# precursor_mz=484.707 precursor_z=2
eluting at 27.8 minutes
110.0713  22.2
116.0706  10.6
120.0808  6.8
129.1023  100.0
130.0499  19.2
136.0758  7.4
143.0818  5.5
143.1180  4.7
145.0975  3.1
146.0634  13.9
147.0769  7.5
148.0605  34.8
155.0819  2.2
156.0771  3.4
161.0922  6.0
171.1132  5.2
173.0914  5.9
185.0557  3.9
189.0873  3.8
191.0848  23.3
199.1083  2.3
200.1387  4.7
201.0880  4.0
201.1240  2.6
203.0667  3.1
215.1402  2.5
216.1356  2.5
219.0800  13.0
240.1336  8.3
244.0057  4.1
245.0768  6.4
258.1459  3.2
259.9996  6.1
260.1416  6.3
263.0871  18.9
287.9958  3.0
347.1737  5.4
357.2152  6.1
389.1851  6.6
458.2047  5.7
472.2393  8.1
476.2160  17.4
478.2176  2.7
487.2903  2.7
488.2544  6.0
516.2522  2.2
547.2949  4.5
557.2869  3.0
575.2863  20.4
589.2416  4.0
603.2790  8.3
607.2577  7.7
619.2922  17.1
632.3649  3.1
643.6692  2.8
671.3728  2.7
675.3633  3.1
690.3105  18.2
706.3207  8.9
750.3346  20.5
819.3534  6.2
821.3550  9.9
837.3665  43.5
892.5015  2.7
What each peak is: 130.0499 -> y1-H2O; 148.0605 -> y1; 191.0848 -> a2; 219.0800 -> b2; 245.0768 -> y2-H2O; 263.0871 -> y2; 347.1737 -> internal SMK; 357.2152 -> internal KEV; 389.1851 -> internal MKE; 472.2393 -> internal KEVD; 476.2160 -> internal SMKE; 478.2176 -> b4; 488.2544 -> internal MKEV; 589.2416 -> b5-H2O; 607.2577 -> b5; 619.2922 -> y5; 706.3207 -> b6; 750.3346 -> y6; 819.3534 -> y7-H2O; 821.3550 -> b7; 837.3665 -> y7
Candidate: MSMKEVDE [99%]
Modifications: none; Calculated monoisotopic mass: 967.3991 Da; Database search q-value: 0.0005; Measured neutral mass: 967.399 Da; Order not fixed by the main ion series: none

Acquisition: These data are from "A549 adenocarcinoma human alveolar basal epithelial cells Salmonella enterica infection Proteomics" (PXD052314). The study covers Escherichia coli and Homo sapiens. Experimental condition: strain: A549; material: cells. The experiment did not involve protease digestion of the sample. Instrument and fragmentation method: Orbitrap Exploris 480, HCD.